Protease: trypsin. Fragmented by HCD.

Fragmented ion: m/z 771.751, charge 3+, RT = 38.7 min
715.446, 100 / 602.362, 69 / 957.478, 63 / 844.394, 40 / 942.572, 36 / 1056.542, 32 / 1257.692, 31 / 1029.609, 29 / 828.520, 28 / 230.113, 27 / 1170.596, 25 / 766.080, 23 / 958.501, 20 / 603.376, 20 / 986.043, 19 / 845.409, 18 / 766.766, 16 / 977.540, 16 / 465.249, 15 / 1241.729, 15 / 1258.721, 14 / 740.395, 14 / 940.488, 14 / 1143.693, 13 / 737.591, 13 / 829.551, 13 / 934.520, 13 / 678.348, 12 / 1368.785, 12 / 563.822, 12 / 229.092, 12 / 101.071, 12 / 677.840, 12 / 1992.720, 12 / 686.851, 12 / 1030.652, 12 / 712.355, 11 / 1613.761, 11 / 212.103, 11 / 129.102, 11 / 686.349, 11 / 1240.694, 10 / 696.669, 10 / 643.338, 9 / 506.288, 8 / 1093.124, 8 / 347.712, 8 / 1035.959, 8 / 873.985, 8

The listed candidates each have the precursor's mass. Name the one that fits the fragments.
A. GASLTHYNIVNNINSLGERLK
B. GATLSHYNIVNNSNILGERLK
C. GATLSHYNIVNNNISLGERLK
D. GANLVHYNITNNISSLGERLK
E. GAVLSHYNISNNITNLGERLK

B

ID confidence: secure, 99%
Peak identities: 602.362 is y(5) | 715.446 is y(6) +L | 828.520 is y(7) +I | 942.572 is y(8) +N | 1029.609 is y(9) +S | 1257.692 is y(11) +NN | 873.985 is y(15)(2+) | 986.043 is y(17)(2+) +SH | 230.113 is b(3) +GAT | 844.394 is b(8) | 957.478 is b(9) +I | 1056.542 is b(10) +V | 1170.596 is b(11) +N | 686.349 is b(13)(2+) +NS | 129.102 is y(1)-H2O | 563.822 is y(10)-NH3(2+) | 212.103 is b(3)-H2O | 712.355 is b(7)-H2O | 101.071 is a(2) | 766.080 is parent-NH3(3+) | 229.092 is internal NN | 686.851 is b(13)(2+) 13C